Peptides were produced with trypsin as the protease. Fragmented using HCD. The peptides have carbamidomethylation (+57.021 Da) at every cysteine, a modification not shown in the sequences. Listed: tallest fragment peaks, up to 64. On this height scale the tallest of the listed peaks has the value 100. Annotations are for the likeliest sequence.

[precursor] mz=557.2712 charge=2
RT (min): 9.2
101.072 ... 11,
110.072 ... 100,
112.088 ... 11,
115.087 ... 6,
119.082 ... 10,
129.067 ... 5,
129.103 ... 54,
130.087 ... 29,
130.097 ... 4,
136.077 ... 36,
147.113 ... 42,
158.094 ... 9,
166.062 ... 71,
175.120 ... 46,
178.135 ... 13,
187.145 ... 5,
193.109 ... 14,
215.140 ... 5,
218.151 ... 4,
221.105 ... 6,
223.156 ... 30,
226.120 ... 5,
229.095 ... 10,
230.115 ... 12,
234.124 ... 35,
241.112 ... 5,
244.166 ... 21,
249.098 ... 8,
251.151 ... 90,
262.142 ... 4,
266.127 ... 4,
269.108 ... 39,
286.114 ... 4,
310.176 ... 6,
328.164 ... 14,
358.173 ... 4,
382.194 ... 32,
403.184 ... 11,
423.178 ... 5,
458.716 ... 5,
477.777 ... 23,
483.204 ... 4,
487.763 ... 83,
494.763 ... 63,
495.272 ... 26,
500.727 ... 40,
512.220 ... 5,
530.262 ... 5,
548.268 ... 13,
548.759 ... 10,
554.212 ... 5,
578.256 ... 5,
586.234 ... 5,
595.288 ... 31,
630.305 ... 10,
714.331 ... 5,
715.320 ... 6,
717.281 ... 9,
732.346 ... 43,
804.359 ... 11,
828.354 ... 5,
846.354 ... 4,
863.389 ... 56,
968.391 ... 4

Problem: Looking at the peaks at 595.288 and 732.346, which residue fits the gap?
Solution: The spacing of 137.058 matches histidine (H), whose residue mass is 137.059.

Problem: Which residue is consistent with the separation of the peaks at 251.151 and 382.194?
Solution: Difference 131.043, in line with methionine (M) (residue mass 131.040).

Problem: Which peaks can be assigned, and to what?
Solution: 147.11 = y(1), 310.18 = y(2), 595.29 = y(5), 732.35 = y(6), 863.39 = y(7), 500.73 = y(8)++, 251.15 = b(2), 382.19 = b(3), 804.36 = b(7), 129.10 = y(1)-H2O, 130.09 = y(1)-NH3, 578.26 = y(5)-NH3, 715.32 = y(6)-NH3, 846.35 = y(7)-NH3, 223.16 = a(2), 548.27 = parent-H2O++, 548.76 = parent-NH3++, 229.10 = internal NN, 241.11 = internal HM-CO, 269.11 = internal HM, 286.11 = internal GNN, 423.18 = internal HGNN, 110.07 = imm H, 136.08 = imm Y

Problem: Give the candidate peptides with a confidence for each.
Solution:
#1 IHMHGNNYK	0.99

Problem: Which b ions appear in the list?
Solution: b2, b3 and b7.